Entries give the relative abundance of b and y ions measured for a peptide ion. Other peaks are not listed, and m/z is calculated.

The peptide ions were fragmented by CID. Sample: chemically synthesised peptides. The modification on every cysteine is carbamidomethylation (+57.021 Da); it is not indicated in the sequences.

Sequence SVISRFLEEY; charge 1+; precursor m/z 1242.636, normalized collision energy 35
m/z 387.224 (1) (b(4))
m/z 543.325 (19) (b(5))
m/z 690.393 (3) (b(6))
m/z 700.319 (2) (y(5))
m/z 803.477 (11) (b(7))
m/z 856.420 (6) (y(6))
m/z 932.520 (100) (b(8))
m/z 943.452 (5) (y(7))
m/z 1056.536 (3) (y(8))
m/z 1061.563 (89) (b(9))
m/z 1155.604 (1) (y(9))

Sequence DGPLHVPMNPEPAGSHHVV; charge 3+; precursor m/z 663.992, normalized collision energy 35
m/z 217.155 (1) (y(2))
m/z 246.140 (1) (y(4)^2)
m/z 260.629 (1) (b(5)^2)
m/z 270.108 (2) (b(3))
m/z 310.164 (1) (b(6)^2)
m/z 318.167 (1) (y(6)^2)
m/z 353.685 (1) (y(7)^2)
m/z 354.214 (1) (y(3))
m/z 383.193 (1) (b(4))
m/z 402.212 (23) (y(8)^2)
m/z 424.210 (1) (b(8)^2)
m/z 481.232 (7) (b(9)^2)
m/z 491.272 (2) (y(4))
m/z 515.259 (15) (y(10)^2)
m/z 520.251 (7) (b(5))
m/z 529.758 (9) (b(10)^2)
m/z 572.281 (4) (y(11)^2)
m/z 578.305 (4) (y(5))
m/z 594.279 (15) (b(11)^2)
m/z 619.320 (18) (b(6))
m/z 635.326 (16) (y(6))
m/z 686.327 (11) (y(13)^2)
m/z 706.363 (3) (y(7))
m/z 716.373 (2) (b(7))
m/z 735.862 (8) (y(14)^2)
m/z 803.416 (100) (y(8))
m/z 804.391 (33) (y(15)^2)
m/z 818.880 (1) (b(16)^2)
m/z 847.413 (7) (b(8))
m/z 860.933 (3) (y(16)^2)
m/z 887.410 (6) (b(17)^2)
m/z 909.459 (2) (y(17)^2)
m/z 932.458 (1) (y(9))
m/z 936.944 (5) (b(18)^2)
m/z 937.970 (2) (y(18)^2)
m/z 961.456 (27) (b(9))
m/z 1029.511 (4) (y(10))
m/z 1058.509 (1) (b(10))
m/z 1143.554 (1) (y(11))
m/z 1187.551 (10) (b(11))
m/z 1284.604 (1) (b(12))
m/z 1355.641 (1) (b(13))
m/z 1371.647 (1) (y(13))
m/z 1412.663 (1) (b(14))

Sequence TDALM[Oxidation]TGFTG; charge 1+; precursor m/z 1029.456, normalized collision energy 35
m/z 288.119 (1) (b(3))
m/z 324.155 (1) (y(3))
m/z 381.177 (1) (y(4))
m/z 401.203 (2) (b(4))
m/z 482.225 (5) (y(5))
m/z 548.238 (24) (b(5))
m/z 629.260 (27) (y(6))
m/z 649.286 (16) (b(6))
m/z 706.308 (15) (b(7))
m/z 742.344 (14) (y(7))
m/z 813.381 (8) (y(8))
m/z 853.376 (100) (b(8))
m/z 928.408 (1) (y(9))
m/z 954.424 (82) (b(9))

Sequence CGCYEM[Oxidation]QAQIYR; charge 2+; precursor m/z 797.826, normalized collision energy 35
m/z 218.059 (1) (b(2))
m/z 338.182 (87) (y(2))
m/z 378.090 (45) (b(3))
m/z 389.714 (1) (y(6)^2)
m/z 451.266 (91) (y(3))
m/z 463.232 (1) (y(7)^2)
m/z 541.153 (11) (b(4))
m/z 579.325 (100) (y(4))
m/z 609.285 (4) (y(9)^2)
m/z 650.362 (71) (y(5))
m/z 670.196 (23) (b(5))
m/z 689.300 (36) (y(10)^2)
m/z 717.811 (4) (y(11)^2)
m/z 778.421 (52) (y(6))
m/z 817.231 (10) (b(6))
m/z 925.456 (85) (y(7))
m/z 945.290 (22) (b(7))
m/z 1016.327 (37) (b(8))
m/z 1054.499 (87) (y(8))
m/z 1144.386 (50) (b(9))
m/z 1217.562 (63) (y(9))
m/z 1257.470 (67) (b(10))
m/z 1377.593 (8) (y(10))
m/z 1420.533 (36) (b(11))
m/z 1434.614 (2) (y(11))

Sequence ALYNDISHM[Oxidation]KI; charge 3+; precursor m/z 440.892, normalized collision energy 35
m/z 132.102 (1) (y(1))
m/z 185.128 (100) (b(2))
m/z 260.197 (1) (y(2))
m/z 272.649 (1) (y(4)^2)
m/z 316.165 (3) (y(5)^2)
m/z 348.192 (7) (b(3))
m/z 372.707 (15) (y(6)^2)
m/z 407.232 (3) (y(3))
m/z 430.221 (8) (y(7)^2)
m/z 457.722 (1) (b(8)^2)
m/z 462.235 (1) (b(4))
m/z 487.242 (85) (y(8)^2)
m/z 531.240 (1) (b(9)^2)
m/z 544.291 (2) (y(4))
m/z 577.262 (6) (b(5))
m/z 595.287 (11) (b(10)^2)
m/z 625.316 (34) (y(10)^2)
m/z 631.323 (7) (y(5))
m/z 690.346 (1) (b(6))
m/z 744.407 (3) (y(6))
m/z 777.378 (1) (b(7))
m/z 859.434 (2) (y(7))
m/z 914.437 (1) (b(8))
m/z 973.477 (1) (y(8))
m/z 1061.472 (1) (b(9))

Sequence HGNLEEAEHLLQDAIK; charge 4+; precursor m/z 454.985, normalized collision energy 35
m/z 147.113 (1) (y(1))
m/z 155.069 (1) (b(3)^2)
m/z 166.121 (1) (y(3)^2)
m/z 195.088 (1) (b(2))
m/z 260.197 (1) (y(2))
m/z 276.132 (20) (b(5)^2)
m/z 287.663 (1) (y(5)^2)
m/z 309.131 (7) (b(3))
m/z 313.187 (1) (y(8)^3)
m/z 331.234 (2) (y(3))
m/z 340.654 (5) (b(6)^2)
m/z 344.205 (1) (y(6)^2)
m/z 356.201 (3) (y(9)^3)
m/z 376.172 (3) (b(7)^2)
m/z 377.512 (2) (b(10)^3)
m/z 379.880 (2) (y(10)^3)
m/z 415.207 (2) (b(11)^3)
m/z 422.215 (31) (b(4))
m/z 422.894 (15) (y(11)^3)
m/z 440.693 (8) (b(8)^2)
m/z 446.261 (29) (y(4))
m/z 457.893 (1) (b(12)^3)
m/z 469.277 (1) (y(8)^2)
m/z 496.236 (1) (b(13)^3)
m/z 503.603 (2) (y(13)^3)
m/z 509.223 (1) (b(9)^2)
m/z 533.798 (7) (y(9)^2)
m/z 541.618 (1) (y(14)^3)
m/z 551.257 (7) (b(5))
m/z 557.609 (1) (b(15)^3)
m/z 565.765 (4) (b(10)^2)
m/z 569.317 (32) (y(10)^2)
m/z 574.320 (4) (y(5))
m/z 622.307 (2) (b(11)^2)
m/z 633.838 (100) (y(11)^2)
m/z 680.300 (5) (b(6))
m/z 686.336 (1) (b(12)^2)
m/z 687.404 (1) (y(6))
m/z 698.359 (4) (y(12)^2)
m/z 743.850 (1) (b(13)^2)
m/z 751.337 (1) (b(7))
m/z 779.368 (1) (b(14)^2)
m/z 800.488 (1) (y(7))
m/z 835.910 (1) (b(15)^2)
m/z 880.380 (1) (b(8))
m/z 937.547 (1) (y(8))
m/z 1066.589 (1) (y(9))